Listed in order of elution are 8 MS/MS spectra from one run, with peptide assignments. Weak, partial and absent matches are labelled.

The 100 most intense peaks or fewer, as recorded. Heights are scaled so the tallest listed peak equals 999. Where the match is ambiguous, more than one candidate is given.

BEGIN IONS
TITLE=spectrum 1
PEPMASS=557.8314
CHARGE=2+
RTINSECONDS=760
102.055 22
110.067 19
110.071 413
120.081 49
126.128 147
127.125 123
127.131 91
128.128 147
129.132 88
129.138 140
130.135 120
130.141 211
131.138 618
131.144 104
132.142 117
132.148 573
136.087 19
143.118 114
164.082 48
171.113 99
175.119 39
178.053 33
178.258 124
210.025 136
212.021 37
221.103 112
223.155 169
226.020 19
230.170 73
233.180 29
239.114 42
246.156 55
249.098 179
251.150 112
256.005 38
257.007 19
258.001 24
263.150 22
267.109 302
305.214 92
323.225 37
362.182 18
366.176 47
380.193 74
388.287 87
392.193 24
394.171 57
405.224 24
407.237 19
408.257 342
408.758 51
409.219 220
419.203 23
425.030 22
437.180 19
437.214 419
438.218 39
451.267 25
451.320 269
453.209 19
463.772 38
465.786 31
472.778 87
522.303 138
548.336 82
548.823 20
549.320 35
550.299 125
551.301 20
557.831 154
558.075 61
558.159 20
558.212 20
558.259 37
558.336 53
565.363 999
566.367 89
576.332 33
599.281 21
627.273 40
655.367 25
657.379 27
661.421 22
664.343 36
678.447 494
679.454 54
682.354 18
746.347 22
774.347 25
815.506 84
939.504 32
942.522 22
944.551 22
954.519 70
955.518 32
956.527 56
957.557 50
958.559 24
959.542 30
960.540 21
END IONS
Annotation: 102.06 immonium E, 110.07 immonium H, 126.13 reporter ion, 127.13 reporter ion, 127.13 reporter ion, 128.13 reporter ion, 129.13 reporter ion, 129.14 reporter ion, 130.14 reporter ion, 130.14 reporter ion, 131.14 reporter ion, 131.14 reporter ion, 132.14 reporter ion, 132.15 reporter ion, 143.12 a2, 171.11 b2, 223.16 int(HI-CO), 239.11 int(EH-CO), 249.10 int(EH-H2O), 251.15 int(HI), 267.11 int(EH), 305.21 intact tag, 362.18 int(EHI-H2O), 366.18 int(VEH), 380.19 int(EHI), 408.26 y4 2+, 408.76 y4 2+ iso1, 409.22 a4, 419.20 b4-H2O, 437.21 b4, 438.22 b4 iso1, 451.32 y1, 463.77 y5-H2O 2+, 472.78 y5 2+, 522.30 a5, 548.34 y2-NH3, 548.82 precursor-H2O 2+, 549.32 precursor-NH3 2+, 550.30 b5, 551.30 b5 iso1, 557.83 precursor 2+, 565.36 y2, 566.37 y2 iso1, 661.42 y3-NH3, 664.34 b6, 678.45 y3, 679.45 y3 iso1, 815.51 y4, 944.55 y5
Likeliest peptide: AVEHINK[TMTpro], probability 0.99
Molecular formula: C43[13C]7H84N12[15N]2O14
Bonds covered: 5 of 6
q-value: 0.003

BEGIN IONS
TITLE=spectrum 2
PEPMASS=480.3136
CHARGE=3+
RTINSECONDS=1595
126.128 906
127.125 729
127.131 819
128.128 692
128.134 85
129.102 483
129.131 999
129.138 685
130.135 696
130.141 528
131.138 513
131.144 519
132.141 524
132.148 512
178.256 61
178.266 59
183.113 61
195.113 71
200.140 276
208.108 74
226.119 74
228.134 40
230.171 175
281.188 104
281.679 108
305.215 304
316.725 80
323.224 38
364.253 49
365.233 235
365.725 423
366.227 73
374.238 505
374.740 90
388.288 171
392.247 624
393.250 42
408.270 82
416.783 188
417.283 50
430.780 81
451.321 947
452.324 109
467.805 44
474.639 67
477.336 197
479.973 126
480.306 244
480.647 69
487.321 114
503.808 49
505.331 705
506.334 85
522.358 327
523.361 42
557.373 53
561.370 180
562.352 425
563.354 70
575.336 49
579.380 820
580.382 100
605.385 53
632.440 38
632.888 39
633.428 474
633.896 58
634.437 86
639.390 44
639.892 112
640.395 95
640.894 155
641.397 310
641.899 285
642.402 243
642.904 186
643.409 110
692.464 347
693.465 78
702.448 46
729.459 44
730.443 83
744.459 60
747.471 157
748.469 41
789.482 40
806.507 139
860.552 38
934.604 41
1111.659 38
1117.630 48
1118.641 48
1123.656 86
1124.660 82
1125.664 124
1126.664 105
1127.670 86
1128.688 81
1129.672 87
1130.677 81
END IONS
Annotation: 126.13 reporter ion, 127.13 reporter ion, 127.13 reporter ion, 128.13 reporter ion, 128.13 reporter ion, 129.13 reporter ion, 129.14 reporter ion, 130.14 reporter ion, 130.14 reporter ion, 131.14 reporter ion, 131.14 reporter ion, 132.14 reporter ion, 132.15 reporter ion, 183.11 b2-H2O, 200.14 int(NI-CO), 228.13 int(NI), 281.68 y2-NH3 2+, 305.22 intact tag, 365.23 b4-H2O 2+, 365.73 b4-NH3 2+, 366.23 b4-NH3 2+ iso1, 374.24 b4 2+, 374.74 b4 2+ iso1, 430.78 b5 2+, 451.32 y1, 452.32 y1 iso1, 474.64 precursor-NH3 3+, 561.37 y2-H2O, 562.35 y2-NH3, 563.35 y2-NH3 iso1, 579.38 y2, 580.38 y2 iso1, 633.43 b3, 634.44 b3 iso1, 692.46 y3, 693.47 y3 iso1, 729.46 b4-H2O, 730.44 b4-NH3, 747.47 b4, 748.47 b4 iso1, 789.48 y4-NH3, 806.51 y4, 860.55 b5
Likeliest peptide: SIK[TMTpro]NIQK[TMTpro], probability 0.80

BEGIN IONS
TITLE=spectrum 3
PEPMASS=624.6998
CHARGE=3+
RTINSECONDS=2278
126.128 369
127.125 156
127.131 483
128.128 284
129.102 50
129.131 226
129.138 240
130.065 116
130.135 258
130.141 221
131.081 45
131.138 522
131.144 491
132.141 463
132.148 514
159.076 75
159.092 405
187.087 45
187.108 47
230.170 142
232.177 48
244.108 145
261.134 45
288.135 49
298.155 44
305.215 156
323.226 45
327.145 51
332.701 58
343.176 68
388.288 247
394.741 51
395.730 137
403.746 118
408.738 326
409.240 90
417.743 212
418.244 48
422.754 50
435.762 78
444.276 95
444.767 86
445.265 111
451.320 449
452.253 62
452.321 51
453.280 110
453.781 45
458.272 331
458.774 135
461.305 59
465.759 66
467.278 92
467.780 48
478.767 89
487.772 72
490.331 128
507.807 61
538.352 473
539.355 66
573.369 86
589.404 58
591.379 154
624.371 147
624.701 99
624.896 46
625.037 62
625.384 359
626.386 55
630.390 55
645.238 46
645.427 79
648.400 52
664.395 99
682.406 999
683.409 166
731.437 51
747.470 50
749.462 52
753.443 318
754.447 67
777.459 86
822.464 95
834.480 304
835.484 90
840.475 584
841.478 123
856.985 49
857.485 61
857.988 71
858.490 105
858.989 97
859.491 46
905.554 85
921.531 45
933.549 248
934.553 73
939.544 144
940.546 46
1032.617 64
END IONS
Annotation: 126.13 reporter ion, 127.13 reporter ion, 127.13 reporter ion, 128.13 reporter ion, 129.13 reporter ion, 129.14 reporter ion, 130.14 reporter ion, 130.14 reporter ion, 131.08 int(GT-CO), 131.14 reporter ion, 131.14 reporter ion, 132.14 reporter ion, 132.15 reporter ion, 159.08 int(GT), 159.09 immonium W, 187.11 int(VS), 244.11 int(WG), 288.14 int(TW), 305.22 intact tag, 332.70 y4-H2O 2+, 343.18 int(WGV), 408.74 b5-H2O 2+, 409.24 b5-H2O 2+ iso1, 417.74 b5 2+, 418.24 b5 2+ iso1, 451.32 y1, 452.32 y1 iso1, 458.27 b6-H2O 2+, 458.77 b6-H2O 2+ iso1, 467.28 b6 2+, 467.78 b6 2+ iso1, 490.33 b2, 507.81 b7-H2O 2+, 538.35 y2, 539.36 y2 iso1, 573.37 b3-H2O, 591.38 b3, 624.70 precursor 3+, 625.04 precursor 3+ iso1, 664.40 y4-H2O, 682.41 y4, 683.41 y4 iso1, 749.46 a4, 753.44 y5, 754.45 y5 iso1, 777.46 b4, 822.46 y6-H2O, 834.48 b5, 835.48 b5 iso1, 840.48 y6, 841.48 y6 iso1, 905.55 a6, 921.53 y7-H2O, 933.55 b6, 934.55 b6 iso1, 939.54 y7, 940.55 y7 iso1, 1032.62 b7
Likeliest peptide: K[TMTpro]GTWGVVSAGSSK[TMTpro], probability 0.95
Molecular formula: C71[13C]14H140N18[15N]4O24
Bonds covered: 10 of 12
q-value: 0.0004
Protein's organism: Mus musculus

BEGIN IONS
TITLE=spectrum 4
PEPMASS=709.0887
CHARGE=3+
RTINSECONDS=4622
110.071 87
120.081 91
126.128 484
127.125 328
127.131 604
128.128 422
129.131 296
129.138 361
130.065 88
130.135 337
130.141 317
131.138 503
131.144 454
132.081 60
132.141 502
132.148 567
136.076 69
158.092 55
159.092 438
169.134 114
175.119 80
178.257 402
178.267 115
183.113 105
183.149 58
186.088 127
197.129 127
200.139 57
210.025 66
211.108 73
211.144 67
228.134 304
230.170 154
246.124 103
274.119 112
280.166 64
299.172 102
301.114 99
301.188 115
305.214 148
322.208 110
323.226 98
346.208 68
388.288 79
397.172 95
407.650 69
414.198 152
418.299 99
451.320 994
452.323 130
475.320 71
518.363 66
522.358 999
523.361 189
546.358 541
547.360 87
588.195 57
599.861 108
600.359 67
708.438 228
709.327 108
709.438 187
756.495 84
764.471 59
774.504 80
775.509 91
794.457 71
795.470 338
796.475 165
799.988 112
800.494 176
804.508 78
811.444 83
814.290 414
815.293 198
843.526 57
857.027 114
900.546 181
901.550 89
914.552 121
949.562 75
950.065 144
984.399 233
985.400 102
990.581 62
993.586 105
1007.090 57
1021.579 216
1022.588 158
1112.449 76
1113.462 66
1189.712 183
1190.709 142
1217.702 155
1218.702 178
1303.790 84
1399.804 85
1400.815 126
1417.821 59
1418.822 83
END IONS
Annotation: 126.13 reporter ion, 127.13 reporter ion, 127.13 reporter ion, 128.13 reporter ion, 129.13 reporter ion, 129.14 reporter ion, 130.14 reporter ion, 130.14 reporter ion, 131.14 reporter ion, 131.14 reporter ion, 132.14 reporter ion, 132.15 reporter ion, 159.09 immonium W, 200.14 a2, 211.11 b2-NH3, 228.13 b2, 299.17 b3, 301.11 int(NAD), 305.21 intact tag, 346.21 y3-NH3 2+, 397.17 b4-NH3, 414.20 b4, 451.32 y1, 452.32 y1 iso1, 522.36 y2, 523.36 y2 iso1, 764.47 y11 2+, 795.47 y4, 796.48 y4 iso1, 799.99 y12 2+, 800.49 y12 2+ iso1, 811.44 b8, 949.56 y15 2+, 950.07 y15 2+ iso1, 993.59 a10, 1021.58 b10, 1022.59 b10 iso1, 1189.71 a12, 1190.71 a12 iso1, 1217.70 b12, 1218.70 b12 iso1, 1399.80 b14-H2O, 1400.82 b14-H2O iso1, 1417.82 b14, 1418.82 b14 iso1
Likeliest peptide: INADIAGRPLPVISWAK[TMTpro], probability 0.99
Molecular formula: C92[13C]7H162N24[15N]2O25
Bonds covered: 12 of 16
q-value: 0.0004
Protein's organism: Mus musculus

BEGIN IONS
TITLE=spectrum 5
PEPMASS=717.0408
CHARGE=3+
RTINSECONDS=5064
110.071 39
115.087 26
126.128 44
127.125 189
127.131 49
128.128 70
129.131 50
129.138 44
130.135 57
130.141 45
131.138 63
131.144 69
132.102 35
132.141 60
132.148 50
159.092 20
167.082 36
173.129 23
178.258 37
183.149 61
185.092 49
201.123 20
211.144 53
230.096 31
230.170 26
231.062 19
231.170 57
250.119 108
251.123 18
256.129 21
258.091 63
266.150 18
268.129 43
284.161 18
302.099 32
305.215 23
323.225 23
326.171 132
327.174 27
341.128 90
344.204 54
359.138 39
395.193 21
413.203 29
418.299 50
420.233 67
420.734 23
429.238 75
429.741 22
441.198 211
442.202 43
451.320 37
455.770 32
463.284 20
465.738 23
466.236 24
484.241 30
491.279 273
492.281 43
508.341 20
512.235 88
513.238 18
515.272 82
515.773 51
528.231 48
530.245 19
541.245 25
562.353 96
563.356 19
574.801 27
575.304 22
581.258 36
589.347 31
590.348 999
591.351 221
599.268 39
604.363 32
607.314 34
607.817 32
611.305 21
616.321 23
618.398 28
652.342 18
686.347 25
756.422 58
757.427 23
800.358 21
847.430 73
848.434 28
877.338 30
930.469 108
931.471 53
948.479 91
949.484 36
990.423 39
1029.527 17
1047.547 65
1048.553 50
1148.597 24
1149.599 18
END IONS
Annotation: 126.13 reporter ion, 127.13 reporter ion, 127.13 reporter ion, 128.13 reporter ion, 129.13 reporter ion, 129.14 reporter ion, 130.14 reporter ion, 130.14 reporter ion, 131.14 reporter ion, 131.14 reporter ion, 132.14 reporter ion, 132.15 reporter ion, 231.17 y2, 256.13 int(ASP), 302.10 int(DDA), 305.22 intact tag, 326.17 int(EVP), 327.17 int(EVP) iso1, 341.13 int(PC[Carbamidomethyl]T-H2O), 359.14 int(PC[Carbamidomethyl]T), 413.20 int(SPLD), 441.20 int(PLDD), 442.20 int(PLDD) iso1, 463.28 a2, 491.28 b2, 492.28 b2 iso1, 512.24 int(PLDDA), 513.24 int(PLDDA) iso1, 562.35 a3, 563.36 a3 iso1, 590.35 b3, 591.35 b3 iso1, 611.31 int(PLDDAV), 847.43 b5, 848.43 b5 iso1, 930.47 b6-H2O, 931.47 b6-H2O iso1, 948.48 b6, 949.48 b6 iso1, 1029.53 b7-H2O, 1047.55 b7, 1048.55 b7 iso1, 1148.60 b8, 1149.60 b8 iso1
Likeliest peptide: [TMTpro]-GEVPC[Carbamidomethyl]TVTTASPLDDAVL, probability 0.99
Molecular formula: C86[13C]7H154N20[15N]2O33S
Bonds covered: 7 of 17
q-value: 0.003
Protein's organism: Mus musculus

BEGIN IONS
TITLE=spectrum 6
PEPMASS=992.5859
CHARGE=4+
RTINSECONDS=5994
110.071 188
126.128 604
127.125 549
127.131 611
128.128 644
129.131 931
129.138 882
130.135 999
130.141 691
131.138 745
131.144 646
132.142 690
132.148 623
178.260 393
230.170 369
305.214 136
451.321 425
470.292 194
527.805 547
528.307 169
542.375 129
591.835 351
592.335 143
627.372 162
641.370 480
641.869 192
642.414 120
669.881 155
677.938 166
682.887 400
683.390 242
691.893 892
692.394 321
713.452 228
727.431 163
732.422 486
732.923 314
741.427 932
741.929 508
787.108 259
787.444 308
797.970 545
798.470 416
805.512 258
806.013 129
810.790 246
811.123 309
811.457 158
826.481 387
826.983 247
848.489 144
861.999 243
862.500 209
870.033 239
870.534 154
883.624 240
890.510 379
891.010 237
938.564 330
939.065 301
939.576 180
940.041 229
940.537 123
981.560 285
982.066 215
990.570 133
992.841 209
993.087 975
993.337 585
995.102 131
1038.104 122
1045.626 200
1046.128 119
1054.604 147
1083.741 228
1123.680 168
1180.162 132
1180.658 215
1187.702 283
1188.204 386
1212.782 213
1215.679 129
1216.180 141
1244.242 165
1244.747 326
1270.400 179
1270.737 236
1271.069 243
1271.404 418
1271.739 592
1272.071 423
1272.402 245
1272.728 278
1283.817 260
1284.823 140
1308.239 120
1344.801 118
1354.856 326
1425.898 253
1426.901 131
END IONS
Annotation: 126.13 reporter ion, 127.13 reporter ion, 127.13 reporter ion, 128.13 reporter ion, 129.13 reporter ion, 129.14 reporter ion, 130.14 reporter ion, 130.14 reporter ion, 131.14 reporter ion, 131.14 reporter ion, 132.14 reporter ion, 132.15 reporter ion, 305.21 intact tag, 451.32 y1, 727.43 b9 2+, 848.49 y20 4+, 883.62 y2, 890.51 b11 2+, 891.01 b11 2+ iso1
Likeliest peptide: [TMTpro]-LGTFSK[TMTpro]PGGYYLFLQM[Oxidation]RQELEK[TMTpro]K[TMTpro] with an M+1 precursor, probability 0.35; else [TMTpro]-LGTFSK[TMTpro]PGGYYLFLQ[Deamidated]M[Oxidation]RQELEK[TMTpro]K[TMTpro], probability 0.10
The 1 Da shift has two readings: isotope or deamidation.

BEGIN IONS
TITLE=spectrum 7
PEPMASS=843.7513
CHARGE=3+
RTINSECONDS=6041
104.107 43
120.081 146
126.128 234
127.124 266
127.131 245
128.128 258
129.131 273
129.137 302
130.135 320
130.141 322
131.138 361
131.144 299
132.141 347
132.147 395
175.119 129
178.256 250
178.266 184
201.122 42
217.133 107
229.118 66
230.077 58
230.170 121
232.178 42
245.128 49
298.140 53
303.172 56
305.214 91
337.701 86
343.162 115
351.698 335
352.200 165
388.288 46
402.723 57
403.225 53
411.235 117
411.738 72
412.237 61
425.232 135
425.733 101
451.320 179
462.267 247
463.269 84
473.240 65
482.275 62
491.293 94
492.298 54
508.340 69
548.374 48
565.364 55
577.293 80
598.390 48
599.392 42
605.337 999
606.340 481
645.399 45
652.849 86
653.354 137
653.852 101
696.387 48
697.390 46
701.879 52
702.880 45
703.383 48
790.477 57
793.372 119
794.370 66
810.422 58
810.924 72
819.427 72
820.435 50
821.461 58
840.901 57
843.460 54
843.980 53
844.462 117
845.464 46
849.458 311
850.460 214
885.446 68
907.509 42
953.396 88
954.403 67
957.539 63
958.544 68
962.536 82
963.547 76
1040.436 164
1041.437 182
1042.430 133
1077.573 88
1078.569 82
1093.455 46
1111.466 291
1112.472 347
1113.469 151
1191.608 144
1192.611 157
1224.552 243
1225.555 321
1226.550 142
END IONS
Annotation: 120.08 immonium F, 126.13 reporter ion, 127.12 reporter ion, 127.13 reporter ion, 128.13 reporter ion, 129.13 reporter ion, 129.14 reporter ion, 130.14 reporter ion, 130.14 reporter ion, 131.14 reporter ion, 131.14 reporter ion, 132.14 reporter ion, 132.15 reporter ion, 175.12 y1, 305.21 intact tag, 343.16 int(IDN), 462.27 y4, 463.27 y4 iso1, 473.24 int(PFID), 491.29 b1, 492.30 b1 iso1, 577.29 y5, 605.34 b2, 606.34 b2 iso1, 793.37 y7, 794.37 y7 iso1, 821.46 a4, 849.46 b4, 850.46 b4 iso1, 953.40 y8, 954.40 y8 iso1, 962.54 b5, 963.55 b5 iso1, 1040.44 y9, 1041.44 y9 iso1, 1077.57 b6, 1078.57 b6 iso1, 1093.46 y10-H2O, 1111.47 y10, 1112.47 y10 iso1, 1113.47 y10 iso2, 1191.61 b7, 1192.61 b7 iso1, 1224.55 y11, 1225.56 y11 iso1, 1226.55 y11 iso2
Likeliest peptide: [TMTpro]-WNPFIDNIIASC[Carbamidomethyl]SEDTSVR with an M+1 precursor, probability 0.75; else [TMTpro]-WNPFIDN[Deamidated]IIASC[Carbamidomethyl]SEDTSVR, probability 0.15
The 1 Da shift has two readings: isotope or deamidation.
Protein's organism: Mus musculus

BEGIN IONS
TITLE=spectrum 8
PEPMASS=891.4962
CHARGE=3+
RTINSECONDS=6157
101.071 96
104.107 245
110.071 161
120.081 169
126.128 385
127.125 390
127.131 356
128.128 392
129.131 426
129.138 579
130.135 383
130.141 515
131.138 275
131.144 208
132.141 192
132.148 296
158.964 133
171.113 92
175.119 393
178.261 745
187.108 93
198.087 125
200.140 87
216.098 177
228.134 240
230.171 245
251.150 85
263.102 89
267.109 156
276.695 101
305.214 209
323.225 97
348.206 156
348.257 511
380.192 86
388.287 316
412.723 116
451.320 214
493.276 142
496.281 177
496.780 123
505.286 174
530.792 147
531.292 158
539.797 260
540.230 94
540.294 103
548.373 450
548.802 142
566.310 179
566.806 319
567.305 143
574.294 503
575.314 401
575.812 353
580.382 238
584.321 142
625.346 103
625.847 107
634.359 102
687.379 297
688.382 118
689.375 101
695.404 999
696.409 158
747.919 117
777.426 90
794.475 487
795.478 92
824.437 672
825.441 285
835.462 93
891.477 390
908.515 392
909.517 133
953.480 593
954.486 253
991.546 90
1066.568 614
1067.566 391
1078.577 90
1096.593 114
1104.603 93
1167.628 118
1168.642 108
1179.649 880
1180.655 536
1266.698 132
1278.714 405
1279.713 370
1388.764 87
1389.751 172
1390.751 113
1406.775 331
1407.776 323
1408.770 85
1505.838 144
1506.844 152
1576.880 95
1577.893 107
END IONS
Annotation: 101.07 immonium Q, 110.07 immonium H, 120.08 immonium F, 126.13 reporter ion, 127.13 reporter ion, 127.13 reporter ion, 128.13 reporter ion, 129.13 reporter ion, 129.14 reporter ion, 130.14 reporter ion, 130.14 reporter ion, 131.14 reporter ion, 131.14 reporter ion, 132.14 reporter ion, 132.15 reporter ion, 171.11 int(AV), 175.12 y1, 198.09 int(NT-H2O), 200.14 int(VQ-CO), 216.10 int(NT), 228.13 int(VQ), 251.15 int(HI), 263.10 int(FD), 267.11 int(EH), 305.21 intact tag, 348.21 b3 2+, 380.19 int(IEH), 412.72 y7 2+, 493.28 int(LIEH), 496.28 b6-H2O 2+, 496.78 b6-H2O 2+ iso1, 505.29 b6 2+, 539.80 b7-H2O 2+, 548.80 b7 2+, 574.29 y5, 575.31 b8-H2O 2+, 575.81 b8-H2O 2+ iso1, 580.38 b2, 584.32 b8 2+, 625.35 b9-NH3 2+, 625.85 b9-NH3 2+ iso1, 687.38 y6, 688.38 y6 iso1, 689.38 b10-NH3 2+, 695.40 b3, 696.41 b3 iso1, 794.48 b4, 795.48 b4 iso1, 824.44 y7, 825.44 y7 iso1, 908.52 b5, 909.52 b5 iso1, 953.48 y8, 954.49 y8 iso1, 991.55 b6-H2O, 1066.57 y9, 1067.57 y9 iso1, 1078.58 b7-H2O, 1096.59 b7, 1167.63 b8, 1168.64 b8 iso1, 1179.65 y10, 1180.66 y10 iso1, 1266.70 b9, 1278.71 y11, 1279.71 y11 iso1, 1388.76 y12-H2O, 1389.75 y12-NH3, 1390.75 y12-NH3 iso1, 1406.78 y12, 1407.78 y12 iso1, 1408.77 y12 iso2, 1505.84 y13, 1506.84 y13 iso1, 1576.88 y14, 1577.89 y14 iso1
Likeliest peptide: K[TMTpro]FDVNTSAVQVLIEHIGNLDR, probability 0.99
Molecular formula: C112[13C]7H195N31[15N]2O36
Bonds covered: 16 of 20
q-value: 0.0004

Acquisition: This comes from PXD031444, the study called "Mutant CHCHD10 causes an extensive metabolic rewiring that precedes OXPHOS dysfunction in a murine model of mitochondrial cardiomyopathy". Sample from Mus musculus. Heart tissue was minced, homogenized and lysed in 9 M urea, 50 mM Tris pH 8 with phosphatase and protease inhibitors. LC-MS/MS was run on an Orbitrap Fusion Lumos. Sample details: material: heart. Digestion protease: trypsin. Fragmentation by HCD; spectra measured on Orbitrap Fusion Lumos.